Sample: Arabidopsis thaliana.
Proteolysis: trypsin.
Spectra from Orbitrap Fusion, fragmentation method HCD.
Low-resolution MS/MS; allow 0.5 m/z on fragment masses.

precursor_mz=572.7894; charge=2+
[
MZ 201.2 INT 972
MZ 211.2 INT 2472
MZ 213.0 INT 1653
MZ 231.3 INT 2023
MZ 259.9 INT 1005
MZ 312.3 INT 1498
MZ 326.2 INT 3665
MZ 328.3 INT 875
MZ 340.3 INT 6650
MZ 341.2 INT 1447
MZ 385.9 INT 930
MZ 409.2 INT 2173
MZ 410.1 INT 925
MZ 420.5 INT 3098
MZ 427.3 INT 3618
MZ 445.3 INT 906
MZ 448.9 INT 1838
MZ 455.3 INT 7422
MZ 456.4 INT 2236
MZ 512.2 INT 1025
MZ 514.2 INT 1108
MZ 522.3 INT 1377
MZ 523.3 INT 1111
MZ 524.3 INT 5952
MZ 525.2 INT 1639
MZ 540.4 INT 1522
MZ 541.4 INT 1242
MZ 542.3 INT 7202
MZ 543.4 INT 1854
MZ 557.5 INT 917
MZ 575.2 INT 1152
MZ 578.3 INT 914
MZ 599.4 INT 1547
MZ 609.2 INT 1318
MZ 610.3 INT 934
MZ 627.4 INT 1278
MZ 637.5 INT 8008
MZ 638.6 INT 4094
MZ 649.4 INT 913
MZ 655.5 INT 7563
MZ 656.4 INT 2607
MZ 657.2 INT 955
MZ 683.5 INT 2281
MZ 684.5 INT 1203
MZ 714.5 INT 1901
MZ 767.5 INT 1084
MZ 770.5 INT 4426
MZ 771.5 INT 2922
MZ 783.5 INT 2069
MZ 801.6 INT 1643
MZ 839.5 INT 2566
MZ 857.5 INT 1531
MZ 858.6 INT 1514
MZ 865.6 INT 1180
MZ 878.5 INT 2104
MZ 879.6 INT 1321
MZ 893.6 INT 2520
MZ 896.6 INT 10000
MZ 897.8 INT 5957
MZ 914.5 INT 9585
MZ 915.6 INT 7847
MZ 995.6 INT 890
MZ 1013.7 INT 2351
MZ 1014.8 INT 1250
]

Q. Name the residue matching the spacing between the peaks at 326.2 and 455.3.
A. The observed gap, 129.1, agrees with the residue mass of glutamate (E), 129.0.

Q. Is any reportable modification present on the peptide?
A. Modifications to report: none.

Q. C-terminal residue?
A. Leucine or isoleucine, L/I.

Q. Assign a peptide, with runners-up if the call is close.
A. DPLESIDSGVL
ID confidence: 99%

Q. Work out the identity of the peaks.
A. 231.3 y2 | 326.2 b3 | 427.3 a4 | 455.3 b4 | 456.4 b4 isotope | 542.3 b5 | 543.4 b5 isotope | 637.5 b6-H2O | 638.6 b6-H2O isotope | 655.5 b6 | 656.4 b6 isotope | 770.5 b7 | 839.5 b8-H2O | 857.5 b8 | 914.5 b9 | 995.6 b10-H2O | 1013.7 b10 | 1014.8 b10 isotope

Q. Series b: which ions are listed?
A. b3, b4, b5, b6, b7, b8, b9 and b10.

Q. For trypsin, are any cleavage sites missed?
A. None.

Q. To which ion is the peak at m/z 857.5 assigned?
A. m/z 857.5 is due to b8, that is, the first 8 residues (DPLESIDS), charge 1+.